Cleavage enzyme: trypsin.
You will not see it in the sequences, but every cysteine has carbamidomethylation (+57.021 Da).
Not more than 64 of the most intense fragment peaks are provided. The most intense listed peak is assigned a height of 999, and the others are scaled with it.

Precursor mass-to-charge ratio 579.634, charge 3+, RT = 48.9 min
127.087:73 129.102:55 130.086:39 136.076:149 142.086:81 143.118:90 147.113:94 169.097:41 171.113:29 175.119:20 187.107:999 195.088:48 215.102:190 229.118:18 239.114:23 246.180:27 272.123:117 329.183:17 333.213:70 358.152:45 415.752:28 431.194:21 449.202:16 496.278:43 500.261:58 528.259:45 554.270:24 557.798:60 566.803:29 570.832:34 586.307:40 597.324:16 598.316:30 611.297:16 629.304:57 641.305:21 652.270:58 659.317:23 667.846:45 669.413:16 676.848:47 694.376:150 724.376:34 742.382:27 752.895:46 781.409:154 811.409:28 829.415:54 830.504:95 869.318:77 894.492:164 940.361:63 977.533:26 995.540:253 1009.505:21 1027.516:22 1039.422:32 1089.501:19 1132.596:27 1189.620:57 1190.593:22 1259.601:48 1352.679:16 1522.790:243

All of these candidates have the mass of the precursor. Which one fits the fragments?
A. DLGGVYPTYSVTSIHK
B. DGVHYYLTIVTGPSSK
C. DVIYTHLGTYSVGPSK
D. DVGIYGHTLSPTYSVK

Choice D (DVGIYGHTLSPTYSVK).

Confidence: 0.99
Matched peaks: y1-H2O+ = 129.10; y1-NH3+ = 130.09; imm. Y = 136.08; int GI-CO = 143.12; y1+ = 147.11; int GI = 171.11; a2+ = 187.11; int GH = 195.09; b2+ = 215.10; int HT = 239.11; y2+ = 246.18; b3+ = 272.12; y3+ = 333.21; int YGH = 358.15; int SPTY = 449.20; y4+ = 496.28; y10-H2O++ = 557.80; y10++ = 566.80; y11-H2O++ = 586.31; y5+ = 597.32; y12-H2O++ = 667.85; y12++ = 676.85; y6+ = 694.38; y13-H2O++ = 724.38; y14-H2O++ = 752.90; y7+ = 781.41; y8+ = 894.49; y9-H2O+ = 977.53; y9+ = 995.54; y10+ = 1132.60; y11+ = 1189.62; y12+ = 1352.68; y14+ = 1522.79
Further peaks fit a co-eluting peptide: LDAINAVVAGCSTCER/3 at m/z 579.27, with y1+ = 175.12; b2+ = 229.12; b6+ = 598.32; y5+ = 652.27; y7+ = 869.32; y8+ = 940.36; y9+ = 1039.42